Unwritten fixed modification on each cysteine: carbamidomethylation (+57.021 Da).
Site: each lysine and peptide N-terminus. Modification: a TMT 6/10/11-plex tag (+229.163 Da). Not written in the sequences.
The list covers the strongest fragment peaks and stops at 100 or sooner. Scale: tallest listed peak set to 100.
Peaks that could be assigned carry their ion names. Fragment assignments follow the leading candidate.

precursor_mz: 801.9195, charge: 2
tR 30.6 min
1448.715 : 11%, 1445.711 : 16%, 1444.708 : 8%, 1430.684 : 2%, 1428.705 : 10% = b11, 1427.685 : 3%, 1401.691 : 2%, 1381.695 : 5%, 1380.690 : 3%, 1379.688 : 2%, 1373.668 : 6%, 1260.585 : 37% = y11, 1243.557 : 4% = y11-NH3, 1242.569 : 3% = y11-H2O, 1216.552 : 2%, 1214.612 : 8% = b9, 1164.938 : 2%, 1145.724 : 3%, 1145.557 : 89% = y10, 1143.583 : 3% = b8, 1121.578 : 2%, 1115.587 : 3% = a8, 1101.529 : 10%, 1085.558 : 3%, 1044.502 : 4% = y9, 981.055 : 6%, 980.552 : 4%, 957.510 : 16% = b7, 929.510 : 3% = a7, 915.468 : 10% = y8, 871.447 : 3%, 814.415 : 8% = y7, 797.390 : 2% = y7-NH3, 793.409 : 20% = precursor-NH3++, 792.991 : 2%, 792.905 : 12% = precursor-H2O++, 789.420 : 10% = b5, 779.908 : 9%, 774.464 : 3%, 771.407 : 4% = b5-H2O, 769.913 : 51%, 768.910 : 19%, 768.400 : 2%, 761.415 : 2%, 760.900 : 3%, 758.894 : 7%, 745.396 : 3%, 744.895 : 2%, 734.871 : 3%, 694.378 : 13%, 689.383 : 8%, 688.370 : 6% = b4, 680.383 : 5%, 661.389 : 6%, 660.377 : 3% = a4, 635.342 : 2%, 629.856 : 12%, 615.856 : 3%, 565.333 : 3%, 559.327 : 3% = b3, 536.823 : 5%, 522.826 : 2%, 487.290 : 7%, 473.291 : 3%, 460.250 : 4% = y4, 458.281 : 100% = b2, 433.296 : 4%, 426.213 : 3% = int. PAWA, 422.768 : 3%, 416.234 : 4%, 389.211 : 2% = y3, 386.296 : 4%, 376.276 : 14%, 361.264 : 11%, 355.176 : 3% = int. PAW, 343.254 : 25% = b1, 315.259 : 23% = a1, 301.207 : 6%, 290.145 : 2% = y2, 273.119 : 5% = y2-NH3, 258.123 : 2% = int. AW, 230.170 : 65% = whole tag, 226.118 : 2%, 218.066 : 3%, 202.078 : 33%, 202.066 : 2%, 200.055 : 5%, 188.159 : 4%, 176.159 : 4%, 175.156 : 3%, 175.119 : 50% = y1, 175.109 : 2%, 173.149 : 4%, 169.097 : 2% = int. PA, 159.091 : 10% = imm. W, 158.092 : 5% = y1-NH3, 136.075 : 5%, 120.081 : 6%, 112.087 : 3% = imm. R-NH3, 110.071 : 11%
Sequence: IN(deam)TETPAWAVDR
Estimated probability: 0.99
Could also be: none
Modified residues: deamidation on N2 | Elemental formula: C68[13C]4H112N17[15N]O23 | Theoretical neutral mass: 1601.8252 Da | Precursor mass error: -0.5 ppm | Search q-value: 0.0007 | Neutral mass: 1601.824 Da

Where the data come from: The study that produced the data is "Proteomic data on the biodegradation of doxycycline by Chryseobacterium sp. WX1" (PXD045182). The sample was prepared from Chryseobacterium sp. P567. Experimental condition: strain: WX1; material: cells; time: 24 h; medium: doxycycline degradation medium. The digest was prepared with trypsin. Precursors were fragmented using HCD; instrument: Orbitrap Exploris 480.